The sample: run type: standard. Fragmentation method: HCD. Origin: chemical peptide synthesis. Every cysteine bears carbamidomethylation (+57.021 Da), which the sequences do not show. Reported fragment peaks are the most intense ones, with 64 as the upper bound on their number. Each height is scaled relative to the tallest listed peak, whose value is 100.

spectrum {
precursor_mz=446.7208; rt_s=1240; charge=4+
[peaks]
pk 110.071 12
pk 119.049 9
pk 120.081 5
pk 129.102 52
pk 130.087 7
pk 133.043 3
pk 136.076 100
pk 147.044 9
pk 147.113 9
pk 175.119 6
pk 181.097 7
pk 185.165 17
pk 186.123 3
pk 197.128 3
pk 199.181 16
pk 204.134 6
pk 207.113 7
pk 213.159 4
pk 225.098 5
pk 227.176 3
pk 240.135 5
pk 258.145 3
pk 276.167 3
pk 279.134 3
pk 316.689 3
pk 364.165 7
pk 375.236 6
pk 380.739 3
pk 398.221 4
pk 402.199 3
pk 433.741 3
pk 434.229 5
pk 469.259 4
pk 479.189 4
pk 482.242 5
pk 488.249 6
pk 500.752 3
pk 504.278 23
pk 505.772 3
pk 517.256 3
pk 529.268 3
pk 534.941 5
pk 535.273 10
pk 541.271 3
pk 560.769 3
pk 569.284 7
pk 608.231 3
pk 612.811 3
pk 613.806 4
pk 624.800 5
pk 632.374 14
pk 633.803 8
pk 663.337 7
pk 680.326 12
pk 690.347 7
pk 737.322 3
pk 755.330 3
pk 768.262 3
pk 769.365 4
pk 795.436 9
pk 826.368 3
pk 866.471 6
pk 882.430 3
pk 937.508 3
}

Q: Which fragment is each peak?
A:
136.076 imm Y
504.278 y4
632.374 y5
110.071 imm H
795.436 y6
207.113 a2
663.337 y12++
488.249 y13+++
866.471 y7
175.119 y1
375.236 y3
225.098 SH internal
240.135 KE-H2O internal
398.221 y6++
469.259 y8++
433.741 y7++
517.256 y14+++
612.811 y11++
937.508 y8
316.689 y5++
258.145 KE internal
276.167 y2

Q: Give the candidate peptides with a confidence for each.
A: YASHTDTAAAYKEVTR
Posterior probability: 99%

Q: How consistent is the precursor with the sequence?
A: The m/z should be 446.7207 in theory, so the error is +0.2 ppm.

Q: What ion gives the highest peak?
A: m/z 136.076: imm Y, the immonium ion of tyrosine.

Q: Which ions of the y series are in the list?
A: y1, y2, y3, y4, y5, y6, y7, y8, y11, y12, y13 and y14.

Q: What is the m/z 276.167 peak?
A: The ion observed at m/z 276.167 is y2. It represents the last 2 residues (TR), charge 1+.